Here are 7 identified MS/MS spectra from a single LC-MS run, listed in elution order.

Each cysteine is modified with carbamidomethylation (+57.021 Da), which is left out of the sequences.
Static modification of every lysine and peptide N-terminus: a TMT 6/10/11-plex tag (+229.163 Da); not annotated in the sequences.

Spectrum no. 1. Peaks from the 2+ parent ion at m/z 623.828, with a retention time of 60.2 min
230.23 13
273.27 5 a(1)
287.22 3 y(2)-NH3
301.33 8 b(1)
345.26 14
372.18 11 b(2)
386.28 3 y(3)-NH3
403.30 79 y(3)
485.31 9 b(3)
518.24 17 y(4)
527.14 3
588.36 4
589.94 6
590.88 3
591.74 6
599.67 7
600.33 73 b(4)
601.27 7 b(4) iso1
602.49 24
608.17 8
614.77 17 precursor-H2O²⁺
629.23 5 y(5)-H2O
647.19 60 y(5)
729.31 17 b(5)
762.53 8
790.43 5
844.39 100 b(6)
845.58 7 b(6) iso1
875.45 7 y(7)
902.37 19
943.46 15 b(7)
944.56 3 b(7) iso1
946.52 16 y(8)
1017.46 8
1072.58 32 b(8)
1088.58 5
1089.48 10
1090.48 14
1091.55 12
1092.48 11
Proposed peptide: AAIDEDVER (0.99)
Mods: only the fixed ones
Theoretical neutral mass: 1245.6404 Da
Share of listed intensity explained: 73%
Cleavages seen: 8 of 8
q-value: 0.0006
Species: Paratrimastix pyriformis

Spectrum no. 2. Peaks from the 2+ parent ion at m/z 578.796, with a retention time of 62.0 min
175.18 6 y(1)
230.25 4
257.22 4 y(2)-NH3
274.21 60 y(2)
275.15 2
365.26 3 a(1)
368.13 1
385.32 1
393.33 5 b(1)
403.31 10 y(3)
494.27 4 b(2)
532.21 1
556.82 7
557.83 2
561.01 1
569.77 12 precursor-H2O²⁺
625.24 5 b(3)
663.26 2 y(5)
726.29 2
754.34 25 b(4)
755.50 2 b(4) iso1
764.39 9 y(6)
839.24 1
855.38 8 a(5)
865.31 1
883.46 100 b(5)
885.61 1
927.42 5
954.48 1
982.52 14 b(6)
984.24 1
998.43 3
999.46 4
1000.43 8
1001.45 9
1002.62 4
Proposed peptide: YTMEEVR (0.99)
Mods: only the fixed ones
Theoretical neutral mass: 1155.5797 Da
Share of listed intensity explained: 81%
Cleavages seen: 6 of 6
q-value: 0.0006
Species: Paratrimastix pyriformis

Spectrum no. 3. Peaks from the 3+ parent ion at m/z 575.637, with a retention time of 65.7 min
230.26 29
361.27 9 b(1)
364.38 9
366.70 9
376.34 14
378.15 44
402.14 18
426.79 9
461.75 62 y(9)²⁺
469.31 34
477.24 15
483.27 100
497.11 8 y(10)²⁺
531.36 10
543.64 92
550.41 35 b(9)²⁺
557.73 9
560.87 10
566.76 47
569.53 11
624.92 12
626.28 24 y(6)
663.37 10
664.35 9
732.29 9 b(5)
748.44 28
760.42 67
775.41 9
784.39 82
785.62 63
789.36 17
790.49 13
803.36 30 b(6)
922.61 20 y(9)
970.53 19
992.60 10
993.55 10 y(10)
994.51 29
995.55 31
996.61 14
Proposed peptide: MTAAQAPQAPAGPER (0.90)
Mods: only the fixed ones
Theoretical neutral mass: 1723.8878 Da
Share of listed intensity explained: 19%
Cleavages seen: 4 of 14
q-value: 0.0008
Species: Paratrimastix pyriformis

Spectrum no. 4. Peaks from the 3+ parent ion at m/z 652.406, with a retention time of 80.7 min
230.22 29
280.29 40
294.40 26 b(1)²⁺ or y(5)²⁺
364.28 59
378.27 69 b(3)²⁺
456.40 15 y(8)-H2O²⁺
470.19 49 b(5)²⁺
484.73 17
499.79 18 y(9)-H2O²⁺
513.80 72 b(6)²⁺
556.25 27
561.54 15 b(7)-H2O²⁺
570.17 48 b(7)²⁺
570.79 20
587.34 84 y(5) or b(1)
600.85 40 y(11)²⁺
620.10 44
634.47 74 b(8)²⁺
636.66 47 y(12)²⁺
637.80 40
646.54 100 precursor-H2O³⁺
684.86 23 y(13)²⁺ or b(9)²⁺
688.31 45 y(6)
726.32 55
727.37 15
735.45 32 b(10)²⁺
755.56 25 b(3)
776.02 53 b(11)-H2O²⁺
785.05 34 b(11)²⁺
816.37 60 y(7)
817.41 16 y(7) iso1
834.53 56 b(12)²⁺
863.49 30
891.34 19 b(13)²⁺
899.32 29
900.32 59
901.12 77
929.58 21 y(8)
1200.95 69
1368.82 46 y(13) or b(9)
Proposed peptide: KPAPSSLQTTVVIR (0.99)
Mods: only the fixed ones
Theoretical neutral mass: 1954.1981 Da
Share of listed intensity explained: 64%
Cleavages seen: 10 of 13
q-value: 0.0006
Species: Paratrimastix pyriformis

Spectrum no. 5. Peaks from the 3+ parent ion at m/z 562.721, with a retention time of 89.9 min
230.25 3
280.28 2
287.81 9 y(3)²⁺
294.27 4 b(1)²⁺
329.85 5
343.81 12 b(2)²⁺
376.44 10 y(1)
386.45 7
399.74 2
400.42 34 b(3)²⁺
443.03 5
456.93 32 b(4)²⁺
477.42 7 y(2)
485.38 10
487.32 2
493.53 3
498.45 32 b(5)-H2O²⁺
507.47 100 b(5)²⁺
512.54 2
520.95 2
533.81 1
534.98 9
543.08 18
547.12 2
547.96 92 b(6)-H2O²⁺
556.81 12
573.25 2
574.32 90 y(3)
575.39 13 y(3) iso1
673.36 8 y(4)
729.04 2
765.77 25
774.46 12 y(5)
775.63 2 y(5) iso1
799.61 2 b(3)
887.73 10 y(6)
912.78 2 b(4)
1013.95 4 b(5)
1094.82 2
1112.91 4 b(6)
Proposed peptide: KVIITVPTK (0.99)
Mods: only the fixed ones
Theoretical neutral mass: 1685.1424 Da
Share of listed intensity explained: 80%
Cleavages seen: 8 of 8
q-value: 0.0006
Species: Paratrimastix pyriformis

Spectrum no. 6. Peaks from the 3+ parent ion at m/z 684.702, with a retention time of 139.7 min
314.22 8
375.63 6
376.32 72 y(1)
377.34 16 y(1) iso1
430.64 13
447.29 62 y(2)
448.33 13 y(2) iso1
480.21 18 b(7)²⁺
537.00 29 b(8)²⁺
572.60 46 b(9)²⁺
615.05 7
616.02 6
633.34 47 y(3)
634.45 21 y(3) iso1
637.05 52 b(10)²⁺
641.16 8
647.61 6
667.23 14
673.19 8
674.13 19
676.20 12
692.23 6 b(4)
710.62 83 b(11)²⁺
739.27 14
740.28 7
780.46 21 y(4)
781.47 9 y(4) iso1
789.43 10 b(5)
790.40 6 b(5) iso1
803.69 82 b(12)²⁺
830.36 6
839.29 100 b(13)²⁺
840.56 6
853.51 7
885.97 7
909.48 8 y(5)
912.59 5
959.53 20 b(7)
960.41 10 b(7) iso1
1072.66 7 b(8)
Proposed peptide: EADM(ox)PAVLAEFWAK (0.99)
Mods: oxidation on M4
Theoretical neutral mass: 2051.0803 Da
Share of listed intensity explained: 82%
Cleavages seen: 9 of 13
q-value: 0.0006
Species: Paratrimastix pyriformis

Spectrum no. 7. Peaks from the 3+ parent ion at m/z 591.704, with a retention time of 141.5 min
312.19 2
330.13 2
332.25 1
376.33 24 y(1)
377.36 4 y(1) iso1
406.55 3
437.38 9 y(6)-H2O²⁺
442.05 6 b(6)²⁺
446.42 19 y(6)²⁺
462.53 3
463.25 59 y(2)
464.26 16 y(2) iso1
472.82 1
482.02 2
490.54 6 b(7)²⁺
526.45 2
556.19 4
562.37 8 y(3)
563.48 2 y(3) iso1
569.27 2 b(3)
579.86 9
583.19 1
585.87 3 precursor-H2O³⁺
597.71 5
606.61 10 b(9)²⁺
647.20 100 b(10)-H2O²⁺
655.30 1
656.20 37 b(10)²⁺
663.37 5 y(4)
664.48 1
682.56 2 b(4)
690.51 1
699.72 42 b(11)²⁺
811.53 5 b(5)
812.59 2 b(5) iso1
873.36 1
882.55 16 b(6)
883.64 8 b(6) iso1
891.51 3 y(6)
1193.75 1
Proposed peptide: LLLIEAPMTVSK (0.99)
Mods: only the fixed ones
Theoretical neutral mass: 1772.0887 Da
Share of listed intensity explained: 90%
Cleavages seen: 9 of 11
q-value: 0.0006
Species: Paratrimastix pyriformis

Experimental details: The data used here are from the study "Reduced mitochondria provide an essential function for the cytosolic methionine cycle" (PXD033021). The sample is from Paratrimastix pyriformis. The sample: material: cells; tmt channels: differential centrifugation subcellular fractions (LOPIT). The proteins were cleaved with trypsin. Instrument: Orbitrap Fusion; fragmentation: CID. Fragments were measured at unit resolution, so match them within 0.5 m/z.